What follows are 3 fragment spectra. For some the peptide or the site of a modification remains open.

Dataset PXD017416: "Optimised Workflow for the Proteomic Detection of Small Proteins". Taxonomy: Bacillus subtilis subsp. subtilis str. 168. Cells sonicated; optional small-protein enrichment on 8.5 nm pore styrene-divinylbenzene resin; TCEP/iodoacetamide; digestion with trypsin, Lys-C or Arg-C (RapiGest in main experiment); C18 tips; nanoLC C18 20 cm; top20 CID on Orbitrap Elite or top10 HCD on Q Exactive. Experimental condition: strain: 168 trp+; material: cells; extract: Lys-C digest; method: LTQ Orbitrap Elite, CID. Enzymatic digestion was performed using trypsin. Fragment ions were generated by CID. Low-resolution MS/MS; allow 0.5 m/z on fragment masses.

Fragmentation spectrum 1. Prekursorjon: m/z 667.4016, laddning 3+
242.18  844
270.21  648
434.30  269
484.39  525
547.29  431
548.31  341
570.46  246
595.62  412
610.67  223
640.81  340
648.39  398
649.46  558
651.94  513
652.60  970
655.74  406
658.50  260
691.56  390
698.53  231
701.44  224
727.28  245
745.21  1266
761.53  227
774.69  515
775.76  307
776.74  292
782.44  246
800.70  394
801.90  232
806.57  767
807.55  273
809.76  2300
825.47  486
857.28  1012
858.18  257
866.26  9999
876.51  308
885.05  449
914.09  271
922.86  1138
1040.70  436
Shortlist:
1. [Carbamidomethyl]-VLLESVLRQVDGFVIKK [likely, 80%]
Explained peaks: 866.26 y15 2+, 809.76 y14 2+, 745.21 y13 2+, 922.86 y16 2+, 857.28 y15-H2O 2+, 242.18 a2, 806.57 y7, 270.21 b2, 651.94 y11 2+, 595.62 y10 2+, 655.74 b11 2+, 691.56 y6, 807.55 y7 M+1, 698.53 b6, 701.44 y12 2+

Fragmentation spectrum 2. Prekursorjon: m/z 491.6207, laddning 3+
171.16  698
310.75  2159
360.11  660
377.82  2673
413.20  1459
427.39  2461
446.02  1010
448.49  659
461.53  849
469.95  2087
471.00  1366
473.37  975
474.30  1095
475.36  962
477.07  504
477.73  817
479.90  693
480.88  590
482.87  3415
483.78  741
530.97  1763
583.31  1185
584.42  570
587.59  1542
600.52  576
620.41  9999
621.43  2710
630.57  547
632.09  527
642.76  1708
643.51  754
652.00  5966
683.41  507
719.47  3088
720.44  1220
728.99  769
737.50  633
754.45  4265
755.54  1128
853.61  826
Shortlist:
1. AVELGLK[Carbamyl]VPNYVK [probable, 90%]
Modifications: carbamylation on K7; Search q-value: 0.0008
Explained peaks: 620.41 y5, 652.00 y11 2+, 754.45 b7, 719.47 y6, 621.43 y5 M+1, 377.82 b7 2+, 427.39 b8 2+, 310.75 y5 2+, 530.97 y9 2+, 587.59 y10 2+, 413.20 b4, 720.44 y6 M+1, 583.31 b6, 755.54 b7 M+1, 446.02 y7 2+, 853.61 b8, 171.16 b2, 360.11 y6 2+, 737.50 b7-NH3, 584.42 b6 M+1

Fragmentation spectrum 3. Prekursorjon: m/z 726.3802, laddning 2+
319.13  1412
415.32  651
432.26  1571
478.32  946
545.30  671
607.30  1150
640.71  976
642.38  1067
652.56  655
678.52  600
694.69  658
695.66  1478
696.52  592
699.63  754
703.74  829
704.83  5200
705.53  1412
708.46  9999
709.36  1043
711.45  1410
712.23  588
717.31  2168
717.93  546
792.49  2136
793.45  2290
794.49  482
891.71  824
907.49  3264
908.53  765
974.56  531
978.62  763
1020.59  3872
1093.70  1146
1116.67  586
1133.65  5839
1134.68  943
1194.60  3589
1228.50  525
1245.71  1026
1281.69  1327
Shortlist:
1. FK[Carbamyl]LLNGEETVMK [possible, 60%]
2. [Carbamyl]-FKLLNGEETVMK [unlikely, 30%]
Same sequence; the site is what is uncertain.
Explained peaks for the leading candidate: 1133.65 y10, 1020.59 y9, 907.49 y8, 793.45 y7, 717.31 parent-H2O 2+, 432.26 b3, 319.13 b2, 607.30 y5, 642.38 b5-NH3, 478.32 y4, 1134.68 y10 M+1, 908.53 y8 M+1, 545.30 b4, 415.32 b3-NH3, 1116.67 y10-NH3, 974.56 b8, 794.49 y7 M+1